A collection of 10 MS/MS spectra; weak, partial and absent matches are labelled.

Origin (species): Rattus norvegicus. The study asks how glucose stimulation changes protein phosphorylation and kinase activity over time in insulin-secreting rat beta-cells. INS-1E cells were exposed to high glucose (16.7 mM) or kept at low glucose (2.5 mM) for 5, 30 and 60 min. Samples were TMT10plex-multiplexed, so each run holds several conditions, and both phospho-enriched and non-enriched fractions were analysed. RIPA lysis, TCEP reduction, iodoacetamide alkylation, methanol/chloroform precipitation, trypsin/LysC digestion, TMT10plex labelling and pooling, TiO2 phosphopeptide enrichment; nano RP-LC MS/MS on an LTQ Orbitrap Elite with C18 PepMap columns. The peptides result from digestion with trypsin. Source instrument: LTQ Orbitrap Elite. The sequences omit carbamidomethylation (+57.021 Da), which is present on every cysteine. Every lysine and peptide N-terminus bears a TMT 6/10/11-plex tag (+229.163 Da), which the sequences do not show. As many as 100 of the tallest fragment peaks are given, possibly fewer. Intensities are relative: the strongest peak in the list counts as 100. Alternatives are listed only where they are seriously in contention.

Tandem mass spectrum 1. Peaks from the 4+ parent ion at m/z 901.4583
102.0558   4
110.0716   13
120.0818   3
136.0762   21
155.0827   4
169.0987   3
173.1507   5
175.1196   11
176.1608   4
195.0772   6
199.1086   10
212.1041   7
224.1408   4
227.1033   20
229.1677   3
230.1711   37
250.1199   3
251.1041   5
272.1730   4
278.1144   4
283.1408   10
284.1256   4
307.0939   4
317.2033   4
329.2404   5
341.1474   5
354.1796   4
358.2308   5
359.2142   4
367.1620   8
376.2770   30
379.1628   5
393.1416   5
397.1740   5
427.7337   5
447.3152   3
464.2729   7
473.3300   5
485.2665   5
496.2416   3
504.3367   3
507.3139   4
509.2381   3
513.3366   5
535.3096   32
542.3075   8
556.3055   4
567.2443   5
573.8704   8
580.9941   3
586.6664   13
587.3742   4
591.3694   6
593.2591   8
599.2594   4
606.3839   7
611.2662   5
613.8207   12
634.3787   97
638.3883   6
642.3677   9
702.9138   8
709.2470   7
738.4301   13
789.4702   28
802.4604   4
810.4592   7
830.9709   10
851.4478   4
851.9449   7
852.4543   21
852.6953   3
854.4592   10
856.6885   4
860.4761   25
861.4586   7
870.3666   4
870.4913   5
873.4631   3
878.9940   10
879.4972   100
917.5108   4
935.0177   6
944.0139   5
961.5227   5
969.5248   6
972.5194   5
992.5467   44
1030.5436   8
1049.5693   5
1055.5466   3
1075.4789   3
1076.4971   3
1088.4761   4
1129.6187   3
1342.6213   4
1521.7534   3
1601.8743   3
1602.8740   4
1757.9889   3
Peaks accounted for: y1 376.2770; y2 447.3152; y3 504.3367; y4 591.3694; y6 789.4702; y7++ 573.8704; y8++ 638.3883; y9++ 702.9138; y10++ 738.4301; y11++ 802.4604; y12++ 830.9709; y13 1757.9889; y13++ 879.4972; y13+++ 586.6664; y14++ 944.0139; y15++ 992.5467; y16++ 1049.5693; b1 317.2033; b2 464.2729; b3 535.3096; b4 634.3787; b6 860.4761; b7 961.5227; b10 1342.6213; y13-H2O++ 870.4913; y14-H2O++ 935.0177; b8-H3PO4 1030.5436; b9-H3PO4 1129.6187; b12-H3PO4 1521.7534; a3 507.3139; a4 606.3839; internal PG 155.0827; internal PT 199.1086; internal NP 212.1041; internal PE 227.1033; internal YN-CO 250.1199; internal YN 278.1144; internal PGQ 283.1408; internal EPG 284.1256; internal NPE 341.1474; internal PGQA 354.1796; internal DYN 393.1416; internal PEPGQ 509.2381; internal PETS(+79.97)VD 709.2470; imm E 102.0558; imm F 120.0818; imm Y 136.0762; whole tag 230.1711
Putative IDs:
  SFAVPETS(+79.97)VDYNPEPGQAEEKPTSGAK: probable
Theoretical neutral mass: 3601.7798 Da; Precursor error: +6.7 ppm

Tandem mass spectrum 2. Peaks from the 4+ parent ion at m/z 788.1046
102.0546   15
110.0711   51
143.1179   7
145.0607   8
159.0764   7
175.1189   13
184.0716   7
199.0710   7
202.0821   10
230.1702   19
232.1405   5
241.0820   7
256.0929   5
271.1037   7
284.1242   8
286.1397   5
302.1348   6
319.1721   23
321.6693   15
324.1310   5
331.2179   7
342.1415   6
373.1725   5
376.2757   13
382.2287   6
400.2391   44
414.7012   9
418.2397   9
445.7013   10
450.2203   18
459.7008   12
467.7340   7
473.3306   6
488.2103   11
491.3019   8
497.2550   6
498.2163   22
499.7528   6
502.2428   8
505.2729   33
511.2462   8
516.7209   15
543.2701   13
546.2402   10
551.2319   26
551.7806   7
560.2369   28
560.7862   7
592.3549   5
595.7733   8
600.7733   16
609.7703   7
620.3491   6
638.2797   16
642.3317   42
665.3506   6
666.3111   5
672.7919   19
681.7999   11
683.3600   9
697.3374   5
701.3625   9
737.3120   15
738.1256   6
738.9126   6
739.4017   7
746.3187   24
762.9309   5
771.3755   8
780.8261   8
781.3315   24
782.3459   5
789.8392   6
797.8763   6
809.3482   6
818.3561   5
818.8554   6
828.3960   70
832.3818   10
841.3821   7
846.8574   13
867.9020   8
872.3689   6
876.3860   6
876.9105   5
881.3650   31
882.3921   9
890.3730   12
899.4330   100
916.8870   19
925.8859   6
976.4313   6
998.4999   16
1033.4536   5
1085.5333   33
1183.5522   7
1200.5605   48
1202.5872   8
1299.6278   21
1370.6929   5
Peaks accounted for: y1 175.1189; y2 232.1405; y3 319.1721; y4 418.2397; y5 505.2729; y6 642.3317; y6++ 321.6693; y7 771.3755; y8 828.3960; y8++ 414.7012; y9 899.4330; y9++ 450.2203; y10 998.4999; y10++ 499.7528; y11 1085.5333; y11++ 543.2701; y12 1200.5605; y13 1299.6278; b1 331.2179; b2 498.2163; b4 666.3111; b5 781.3315; b6++ 459.7008; b7++ 488.2103; b8++ 516.7209; b9++ 560.2369; b10++ 609.7703; b11++ 638.2797; b12++ 681.7999; b13++ 746.3187; b14++ 789.8392; b16++ 846.8574; b17++ 890.3730; b18++ 925.8859; b2-H3PO4 400.2391; b5-H3PO4 683.3600; b8-H3PO4++ 467.7340; b9-H3PO4++ 511.2462; b9-H2O++ 551.2319; b10-H3PO4++ 560.7862; b12-H2O++ 672.7919; b13-H3PO4++ 697.3374; b13-H2O++ 737.3120; b14-H2O++ 780.8261; b15-H2O++ 809.3482; b17-H3PO4++ 841.3821; b17-H2O++ 881.3650; b18-H3PO4++ 876.9105; b18-H2O++ 916.8870; internal GS 145.0607; internal SA 159.0764; internal GGS-H2O 184.0716; internal GGS 202.0821; internal PAD 284.1242; internal AVD 286.1397; internal VDS 302.1348; internal ADH 324.1310; internal VGSE 373.1725; imm E 102.0546; imm H 110.0711; whole tag 230.1702
Putative IDs:
  TS(+79.97)PADHGGSVGSESGGSAVDSVAGEHSVSGR: probable
Theoretical neutral mass: 3148.3897 Da; Precursor error: -0.1 ppm; Source protein: E3 ubiquitin-protein ligase UBR4 (Ubr4, Q2TL32); Protein's organism: Rattus norvegicus

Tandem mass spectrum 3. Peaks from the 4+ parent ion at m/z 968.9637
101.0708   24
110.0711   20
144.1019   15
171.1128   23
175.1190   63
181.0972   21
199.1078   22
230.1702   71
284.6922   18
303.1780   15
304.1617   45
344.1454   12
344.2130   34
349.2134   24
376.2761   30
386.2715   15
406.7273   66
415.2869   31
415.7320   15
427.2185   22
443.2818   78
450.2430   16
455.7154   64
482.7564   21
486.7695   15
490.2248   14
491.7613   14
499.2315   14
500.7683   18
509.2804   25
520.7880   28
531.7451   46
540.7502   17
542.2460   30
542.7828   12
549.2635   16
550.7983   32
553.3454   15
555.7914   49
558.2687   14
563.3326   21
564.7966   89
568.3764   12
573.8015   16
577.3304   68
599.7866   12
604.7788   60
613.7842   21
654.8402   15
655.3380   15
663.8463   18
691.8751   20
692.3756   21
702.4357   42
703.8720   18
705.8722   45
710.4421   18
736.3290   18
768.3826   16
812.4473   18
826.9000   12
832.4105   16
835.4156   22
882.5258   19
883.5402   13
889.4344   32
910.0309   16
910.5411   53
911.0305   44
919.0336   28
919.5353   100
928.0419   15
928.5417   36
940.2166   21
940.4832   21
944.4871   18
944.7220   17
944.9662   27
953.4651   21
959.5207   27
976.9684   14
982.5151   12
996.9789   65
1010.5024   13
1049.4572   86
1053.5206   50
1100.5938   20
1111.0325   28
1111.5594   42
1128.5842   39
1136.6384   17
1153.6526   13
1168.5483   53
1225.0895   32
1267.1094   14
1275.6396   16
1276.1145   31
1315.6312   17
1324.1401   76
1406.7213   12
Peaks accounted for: y1 175.1190; y2 304.1617; y6 736.3290; y9 1049.4572; y10 1406.7213; y11++ 768.3826; y12++ 832.4105; y13++ 889.4344; y14++ 953.4651; y15++ 996.9789; y16++ 1053.5206; y17++ 1111.0325; y18++ 1168.5483; y19++ 1225.0895; y21++ 1324.1401; b1 386.2715; b5++ 455.7154; b6++ 499.2315; b8++ 613.7842; y20-NH3++ 1267.1094; y21-NH3++ 1315.6312; b3-H3PO4 568.3764; b3-H3PO4++ 284.6922; b4-H3PO4++ 349.2134; b5-H3PO4 812.4473; b5-H3PO4++ 406.7273; b6-H3PO4++ 450.2430; b6-H2O++ 490.2248; b7-H3PO4++ 500.7683; b7-H2O++ 540.7502; b8-H3PO4 1128.5842; b8-H3PO4++ 564.7966; b8-H2O++ 604.7788; b10-H3PO4++ 663.8463; b13-H3PO4++ 835.4156; internal PT-CO 171.1128; internal PT-H2O 181.0972; internal PT 199.1078; internal LDD 344.1454; internal PTLD 427.2185; internal PTLDD 542.2460; imm Q 101.0708; whole tag 230.1702
Putative IDs:
  RIS(+79.97)EDSTQPTLDDISQNQEKPSETAMEER: confident
Theoretical neutral mass: 3871.8189 Da; Precursor error: +1.8 ppm; Source protein: Outer dynein arm-docking complex subunit 4 (Odad4, A6HJ41); Protein's organism: Rattus norvegicus

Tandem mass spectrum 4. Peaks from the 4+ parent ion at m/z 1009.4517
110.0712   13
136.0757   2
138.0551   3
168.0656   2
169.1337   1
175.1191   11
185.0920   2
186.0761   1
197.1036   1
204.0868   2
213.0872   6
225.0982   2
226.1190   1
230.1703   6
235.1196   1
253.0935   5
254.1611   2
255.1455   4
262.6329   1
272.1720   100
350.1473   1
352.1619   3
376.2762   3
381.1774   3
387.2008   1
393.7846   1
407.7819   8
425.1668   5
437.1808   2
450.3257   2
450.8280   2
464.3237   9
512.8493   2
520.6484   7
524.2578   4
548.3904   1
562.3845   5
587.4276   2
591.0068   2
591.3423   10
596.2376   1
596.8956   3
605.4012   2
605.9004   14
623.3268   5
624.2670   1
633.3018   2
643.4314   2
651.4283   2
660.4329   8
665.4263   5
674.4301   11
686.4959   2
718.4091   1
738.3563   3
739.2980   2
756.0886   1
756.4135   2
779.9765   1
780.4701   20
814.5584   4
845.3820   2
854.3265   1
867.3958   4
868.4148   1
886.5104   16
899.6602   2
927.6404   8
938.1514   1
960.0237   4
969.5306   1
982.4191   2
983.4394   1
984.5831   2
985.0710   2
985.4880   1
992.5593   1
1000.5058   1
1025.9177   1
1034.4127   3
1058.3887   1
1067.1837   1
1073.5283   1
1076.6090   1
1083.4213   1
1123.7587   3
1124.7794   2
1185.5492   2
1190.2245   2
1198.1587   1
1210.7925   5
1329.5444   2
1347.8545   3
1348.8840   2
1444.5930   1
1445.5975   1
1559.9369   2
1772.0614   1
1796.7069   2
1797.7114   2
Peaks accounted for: y1 175.1191; y2 272.1720; y3 387.2008; y4 524.2578; y4++ 262.6329; y5 623.3268; y6 738.3563; y7 867.3958; y8 982.4191; b1 587.4276; b2 686.4959; b3 814.5584; b3++ 407.7819; b4 927.6404; b4++ 464.3237; b5++ 512.8493; b6 1123.7587; b6++ 562.3845; b7 1210.7925; b7++ 605.9004; b8 1347.8545; b8++ 674.4301; b10 1559.9369; b10++ 780.4701; b10+++ 520.6484; b12++ 886.5104; b12+++ 591.3423; y2-H2O 254.1611; y2-NH3 255.1455; y11-H3PO4 1329.5444; b7-H2O++ 596.8956; b8-H2O++ 665.4263; internal PD-CO 185.0920; internal SH-CO 197.1036; internal PD 213.0872; internal SH 225.0982; internal HP 235.1196; internal HD 253.0935; internal HPD 350.1473; internal DVH 352.1619; internal PDPD 425.1668; internal SHPD 437.1808; internal PVSHPD 633.3018; imm H 110.0712; imm Y 136.0757; whole tag 230.1703
Putative IDs:
  KVQIPVSHPDPDPVS(+79.97)DNEDDS(+79.97)YDEDVHDPR: probable
  KVQIPVSHPDPDPVS(+79.97)DNEDDSY(+79.97)DEDVHDPR: unlikely
Positional isomers that this scan does not fully resolve.
Theoretical neutral mass: 4033.7662 Da; Precursor error: +2.9 ppm; Source protein: Tight junction protein ZO-1 (Tjp1, A0A0G2K2P5); Protein's organism: Rattus norvegicus

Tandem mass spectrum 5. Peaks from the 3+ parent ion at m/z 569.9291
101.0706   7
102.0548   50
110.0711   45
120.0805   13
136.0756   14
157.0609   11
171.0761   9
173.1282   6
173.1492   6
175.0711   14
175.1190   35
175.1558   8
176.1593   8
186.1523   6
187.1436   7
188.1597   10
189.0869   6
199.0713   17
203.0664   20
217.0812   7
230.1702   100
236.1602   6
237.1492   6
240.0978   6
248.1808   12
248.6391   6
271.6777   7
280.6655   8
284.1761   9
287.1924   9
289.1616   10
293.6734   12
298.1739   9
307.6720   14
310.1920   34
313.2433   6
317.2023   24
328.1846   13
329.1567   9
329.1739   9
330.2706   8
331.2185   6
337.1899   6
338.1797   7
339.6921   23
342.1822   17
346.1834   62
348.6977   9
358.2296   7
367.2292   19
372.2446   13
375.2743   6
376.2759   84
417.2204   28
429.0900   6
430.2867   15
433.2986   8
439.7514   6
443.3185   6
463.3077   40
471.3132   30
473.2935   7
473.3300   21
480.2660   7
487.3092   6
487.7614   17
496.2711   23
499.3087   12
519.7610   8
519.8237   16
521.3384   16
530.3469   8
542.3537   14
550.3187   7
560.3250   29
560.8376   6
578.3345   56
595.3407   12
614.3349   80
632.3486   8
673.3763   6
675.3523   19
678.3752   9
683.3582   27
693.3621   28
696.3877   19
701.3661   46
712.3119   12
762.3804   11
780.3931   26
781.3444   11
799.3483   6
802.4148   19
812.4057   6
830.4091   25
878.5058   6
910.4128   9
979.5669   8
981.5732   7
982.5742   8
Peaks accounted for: y1 376.2759; y2 463.3077; y3 578.3345; y4 693.3621; y5 780.3931; b1 317.2023; b2 430.2867; b4 712.3119; b5 799.3483; y3-H2O 560.3250; y3-H2O++ 280.6655; y4-H2O 675.3523; y4-H2O++ 338.1797; y5-H2O 762.3804; b3-H3PO4 499.3087; b4-H3PO4 614.3349; b5-H3PO4 701.3661; b6-H3PO4 830.4091; imm E 102.0548; whole tag 230.1702
Putative IDs:
  SLS(+79.97)DSESDDSK: confident
Theoretical neutral mass: 1706.7654 Da; Precursor error: +0.1 ppm

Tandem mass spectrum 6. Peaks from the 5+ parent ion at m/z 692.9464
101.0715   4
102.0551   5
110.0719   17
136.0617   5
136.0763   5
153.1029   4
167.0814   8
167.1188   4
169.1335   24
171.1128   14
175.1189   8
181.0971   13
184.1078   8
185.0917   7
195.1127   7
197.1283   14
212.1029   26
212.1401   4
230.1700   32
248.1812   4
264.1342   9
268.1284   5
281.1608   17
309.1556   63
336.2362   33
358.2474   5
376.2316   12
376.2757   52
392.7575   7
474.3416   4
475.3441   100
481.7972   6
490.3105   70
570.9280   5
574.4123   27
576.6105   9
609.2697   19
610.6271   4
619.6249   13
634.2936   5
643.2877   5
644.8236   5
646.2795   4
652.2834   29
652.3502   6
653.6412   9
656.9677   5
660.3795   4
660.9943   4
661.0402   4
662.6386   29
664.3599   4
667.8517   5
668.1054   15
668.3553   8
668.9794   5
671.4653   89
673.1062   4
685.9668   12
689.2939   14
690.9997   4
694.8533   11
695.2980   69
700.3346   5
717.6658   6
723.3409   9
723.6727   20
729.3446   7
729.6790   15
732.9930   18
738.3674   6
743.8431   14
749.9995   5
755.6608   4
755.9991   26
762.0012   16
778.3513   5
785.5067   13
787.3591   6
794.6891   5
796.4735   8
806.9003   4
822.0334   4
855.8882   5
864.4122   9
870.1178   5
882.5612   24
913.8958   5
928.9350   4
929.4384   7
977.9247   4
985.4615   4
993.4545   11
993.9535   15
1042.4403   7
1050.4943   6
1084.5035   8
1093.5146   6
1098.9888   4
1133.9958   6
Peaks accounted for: y1 376.2757; y2 475.3441; y3 574.4123; y4 671.4653; y4++ 336.2362; y5 785.5067; y6 882.5612; y7++ 490.3105; b2++ 358.2474; b8++ 743.8431; b9++ 787.3591; b10++ 855.8882; b10+++ 570.9280; b11+++ 609.2697; b12++ 977.9247; b12+++ 652.2834; b13++ 1042.4403; b13+++ 695.2980; b14++ 1098.9888; b14+++ 732.9930; b15+++ 762.0012; y7-NH3++ 481.7972; b3-H3PO4++ 392.7575; b8-H3PO4++ 694.8533; b9-H3PO4++ 738.3674; b9-H2O++ 778.3513; b10-H3PO4++ 806.9003; b11-H3PO4++ 864.4122; b12-H3PO4++ 928.9350; b13-H3PO4++ 993.4545; b15-H3PO4++ 1093.5146; b15-NH3++ 1133.9958; internal SP-H2O 167.0814; internal PP-CO 167.1188; internal PV-CO 169.1335; internal PN-CO 184.1078; internal SP 185.0917; internal PP 195.1127; internal PV 197.1283; internal PN 212.1029; internal PPN 309.1556; imm Q 101.0715; imm E 102.0551; imm H 110.0719; whole tag 230.1700; b12-H3PO4++ iso1 929.4384; b13-H3PO4++ iso1 993.9535
Putative IDs:
  QKS(+79.97)NSQCDSHDEEISPTPPNPVVK: probable
  QKSNS(+79.97)QCDSHDEEISPTPPNPVVK: unlikely
Positional isomers that this scan does not fully resolve.
Theoretical neutral mass: 3459.6950 Da; Precursor error: +0.2 ppm

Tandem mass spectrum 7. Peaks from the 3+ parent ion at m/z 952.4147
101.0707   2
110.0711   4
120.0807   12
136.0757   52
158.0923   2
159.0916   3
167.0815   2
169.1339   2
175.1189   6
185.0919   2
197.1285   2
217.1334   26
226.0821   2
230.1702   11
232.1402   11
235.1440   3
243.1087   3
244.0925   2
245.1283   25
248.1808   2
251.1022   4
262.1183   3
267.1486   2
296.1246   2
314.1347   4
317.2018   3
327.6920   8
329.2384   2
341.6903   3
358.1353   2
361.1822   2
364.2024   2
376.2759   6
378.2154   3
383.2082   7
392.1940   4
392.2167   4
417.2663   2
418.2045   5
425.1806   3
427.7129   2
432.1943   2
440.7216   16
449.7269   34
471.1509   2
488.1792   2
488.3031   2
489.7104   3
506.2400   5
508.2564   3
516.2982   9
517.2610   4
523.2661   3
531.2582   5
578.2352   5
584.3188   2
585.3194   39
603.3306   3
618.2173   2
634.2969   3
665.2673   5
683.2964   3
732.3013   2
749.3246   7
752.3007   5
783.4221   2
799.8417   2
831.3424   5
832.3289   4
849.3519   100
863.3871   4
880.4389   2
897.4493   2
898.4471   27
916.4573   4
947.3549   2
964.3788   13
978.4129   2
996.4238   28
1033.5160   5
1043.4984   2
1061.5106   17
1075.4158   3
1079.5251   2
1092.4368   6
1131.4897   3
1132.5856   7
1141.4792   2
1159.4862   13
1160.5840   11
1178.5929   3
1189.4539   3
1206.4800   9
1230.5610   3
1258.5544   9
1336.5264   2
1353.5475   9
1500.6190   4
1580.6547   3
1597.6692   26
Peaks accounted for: y1 175.1189; y2 232.1402; y3 361.1822; y4 418.2045; y5 578.2352; y6 665.2673; y7 752.3007; y8 849.3519; y8++ 425.1806; y9 964.3788; y10 1092.4368; y11 1206.4800; y12 1353.5475; y13 1500.6190; y14 1597.6692; b1 317.2018; b3 516.2982; b4 683.2964; b7 996.4238; b8 1159.4862; b9 1258.5544; y1-NH3 158.0923; y8-H2O 831.3424; y8-NH3 832.3289; y9-NH3 947.3549; y10-NH3 1075.4158; y11-NH3 1189.4539; y12-NH3 1336.5264; y14-NH3 1580.6547; b4-H3PO4 585.3194; b6-H3PO4 783.4221; b6-H2O 863.3871; b7-H3PO4 898.4471; b7-H2O 978.4129; b8-H3PO4 1061.5106; b8-H2O 1141.4792; b9-H3PO4 1160.5840; a2 417.2663; a3 488.3031; a8 1131.4897; a9 1230.5610; internal PS-H2O 167.0815; internal VP-CO 169.1339; internal PS 185.0919; internal VP 197.1285; internal PF-CO 217.1334; internal NQ 243.1087; internal QD 244.0925; internal PF 245.1283; internal FN 262.1183; internal PTD-H2O 296.1246; internal PTD 314.1347; internal NQD 358.1353; internal PFF 392.1940; internal PFFN 506.2400; internal PSSCGE 618.2173; internal PFFNQ 634.2969; internal PFFNQD 749.3246; imm Q 101.0707; imm F 120.0807; imm Y 136.0757; whole tag 230.1702
Putative IDs:
  SQAS(+79.97)PTDYVPFFNQDPSSCGEGR: confident
Theoretical neutral mass: 2854.2108 Da; Precursor error: +4.0 ppm; Source protein: U5 small nuclear ribonucleoprotein TSSC4 (Tssc4, Q5XIB1); Protein's organism: Rattus norvegicus

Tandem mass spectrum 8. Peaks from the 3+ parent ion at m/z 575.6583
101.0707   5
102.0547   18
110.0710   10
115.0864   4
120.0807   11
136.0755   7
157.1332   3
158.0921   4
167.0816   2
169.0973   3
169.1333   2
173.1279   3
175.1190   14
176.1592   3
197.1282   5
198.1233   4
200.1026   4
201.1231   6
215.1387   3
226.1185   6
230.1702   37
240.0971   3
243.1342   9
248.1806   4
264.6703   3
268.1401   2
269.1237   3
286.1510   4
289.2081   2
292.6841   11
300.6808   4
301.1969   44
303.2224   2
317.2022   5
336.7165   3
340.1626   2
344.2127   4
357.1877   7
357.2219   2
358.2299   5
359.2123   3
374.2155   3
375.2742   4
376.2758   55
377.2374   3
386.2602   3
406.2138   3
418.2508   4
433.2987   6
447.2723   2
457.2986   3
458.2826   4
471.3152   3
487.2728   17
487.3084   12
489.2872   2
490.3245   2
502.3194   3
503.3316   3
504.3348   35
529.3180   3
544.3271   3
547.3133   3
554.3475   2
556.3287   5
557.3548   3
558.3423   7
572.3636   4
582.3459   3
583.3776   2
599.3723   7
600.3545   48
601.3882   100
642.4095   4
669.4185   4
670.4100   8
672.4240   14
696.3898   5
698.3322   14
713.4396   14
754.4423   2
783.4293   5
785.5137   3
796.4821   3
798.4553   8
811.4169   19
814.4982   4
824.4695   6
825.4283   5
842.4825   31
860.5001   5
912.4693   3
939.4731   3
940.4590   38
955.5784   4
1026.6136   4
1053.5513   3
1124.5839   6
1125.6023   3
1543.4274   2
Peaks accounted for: y1 376.2758; y2 504.3348; y3 601.3882; y3++ 301.1969; y4 672.4240; y4++ 336.7165; y5 785.5137; b1 317.2022; b2 418.2508; b4 698.3322; b5 811.4169; b6 940.4590; b7 1053.5513; b8 1124.5839; y2-NH3 487.3084; y3-H2O 583.3776; y3-NH3++ 292.6841; b3-H3PO4 487.2728; b4-H3PO4 600.3545; b5-H3PO4 713.4396; b6-H3PO4 842.4825; b8-H3PO4 1026.6136; a1 289.2081; a6 912.4693; internal AP 169.0973; internal PQ-CO 198.1233; internal LE-CO 215.1387; internal PQ 226.1185; internal LE 243.1342; imm Q 101.0707; imm E 102.0547; whole tag 230.1702
Putative IDs:
  STS(+79.97)LLELAPQK: confident
Theoretical neutral mass: 1723.9527 Da; Precursor error: +0.2 ppm

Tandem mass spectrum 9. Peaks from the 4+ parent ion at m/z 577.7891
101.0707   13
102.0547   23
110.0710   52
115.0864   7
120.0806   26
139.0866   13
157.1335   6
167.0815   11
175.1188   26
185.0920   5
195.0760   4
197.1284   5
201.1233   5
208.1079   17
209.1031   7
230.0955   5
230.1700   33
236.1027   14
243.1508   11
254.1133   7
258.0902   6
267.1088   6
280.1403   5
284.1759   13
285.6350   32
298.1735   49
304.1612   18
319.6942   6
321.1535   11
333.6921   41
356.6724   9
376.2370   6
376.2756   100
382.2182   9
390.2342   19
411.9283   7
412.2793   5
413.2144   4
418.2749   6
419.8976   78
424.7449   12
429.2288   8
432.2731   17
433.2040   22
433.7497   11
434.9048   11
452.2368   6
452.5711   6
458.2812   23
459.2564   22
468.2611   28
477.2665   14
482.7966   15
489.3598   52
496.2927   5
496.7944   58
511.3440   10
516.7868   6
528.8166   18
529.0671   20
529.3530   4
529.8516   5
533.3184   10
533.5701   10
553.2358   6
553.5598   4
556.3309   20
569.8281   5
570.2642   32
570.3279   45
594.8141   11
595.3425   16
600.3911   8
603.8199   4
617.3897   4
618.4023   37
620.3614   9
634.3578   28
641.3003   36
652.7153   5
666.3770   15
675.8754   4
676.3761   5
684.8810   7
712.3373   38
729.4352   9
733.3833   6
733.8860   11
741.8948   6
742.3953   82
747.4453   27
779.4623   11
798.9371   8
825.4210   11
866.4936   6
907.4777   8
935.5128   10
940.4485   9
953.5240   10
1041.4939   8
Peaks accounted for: y1 376.2756; y2 489.3598; y3 618.4023; y4 747.4453; y5 907.4777; b2 458.2812; b3 595.3425; b3++ 298.1735; b4 666.3770; b4++ 333.6921; b5 779.4623; b5++ 390.2342; b6 866.4936; b6++ 433.7497; y3-H2O 600.3911; y4-H2O 729.4352; b6-H2O++ 424.7449; b7-H3PO4 935.5128; b7-H3PO4++ 468.2611; b8-H3PO4++ 516.7868; b10-H3PO4++ 603.8199; imm E 102.0547; imm H 110.0710; whole tag 230.1700
Putative IDs:
  LDHALSS(+79.97)PSSPCEEIK: possible
  LDHALSSPSS(+79.97)PCEEIK: unlikely
  LDHALSSPS(+79.97)SPCEEIK: unlikely
Positional isomers that this scan does not fully resolve.
Source protein: Phytanoyl-CoA hydroxylase-interacting protein-like (Phyhipl, Q6AYN4); Protein's organism: Rattus norvegicus

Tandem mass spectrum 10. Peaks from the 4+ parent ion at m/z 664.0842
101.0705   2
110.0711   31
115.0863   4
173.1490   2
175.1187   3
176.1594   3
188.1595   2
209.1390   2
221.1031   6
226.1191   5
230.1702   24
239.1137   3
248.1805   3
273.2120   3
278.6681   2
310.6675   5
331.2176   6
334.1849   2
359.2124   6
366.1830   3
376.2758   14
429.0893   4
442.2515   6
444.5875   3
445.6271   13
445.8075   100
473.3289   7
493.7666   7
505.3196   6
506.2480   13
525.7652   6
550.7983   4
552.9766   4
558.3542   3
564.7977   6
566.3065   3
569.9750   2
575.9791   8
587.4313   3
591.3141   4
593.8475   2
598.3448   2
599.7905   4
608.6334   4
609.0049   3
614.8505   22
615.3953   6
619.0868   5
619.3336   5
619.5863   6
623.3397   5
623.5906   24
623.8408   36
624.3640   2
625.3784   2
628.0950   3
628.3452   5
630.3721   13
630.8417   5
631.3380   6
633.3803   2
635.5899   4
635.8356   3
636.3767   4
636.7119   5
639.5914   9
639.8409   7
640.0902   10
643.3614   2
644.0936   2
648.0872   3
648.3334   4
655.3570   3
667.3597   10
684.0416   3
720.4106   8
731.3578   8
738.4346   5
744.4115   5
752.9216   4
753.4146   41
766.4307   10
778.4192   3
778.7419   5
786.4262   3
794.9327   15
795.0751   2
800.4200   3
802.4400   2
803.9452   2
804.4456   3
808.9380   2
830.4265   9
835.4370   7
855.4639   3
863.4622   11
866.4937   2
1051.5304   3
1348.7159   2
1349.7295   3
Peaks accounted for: y1 376.2758; y2 505.3196; y3 633.3803; y4 720.4106; y5 835.4370; y9++ 753.4146; y11+++ 608.6334; b1 359.2124; b2 506.2480; b4 731.3578; b5 830.4265; y9-H2O++ 744.4115; y10-H3PO4++ 794.9327; y11-H3PO4++ 863.4622; b2-CH4SO 442.2515; b4-CH4SO 667.3597; b5-CH4SO 766.4307; b7-H3PO4++ 525.7652; b9-H3PO4++ 752.9216; a1 331.2176; prec-H3PO4++++ 639.5914; prec-CH4SO++++ 648.0872; imm Q 101.0705; imm H 110.0711; whole tag 230.1702; prec-H3PO4++++ iso1 639.8409; prec-H3PO4++++ iso2 640.0902; prec-CH4SO++++ iso1 648.3334
Putative IDs:
  EM(+15.99)PQVHT(+79.97)PKTDDSQEK: confident
Theoretical neutral mass: 2652.3075 Da; Precursor error: +0.1 ppm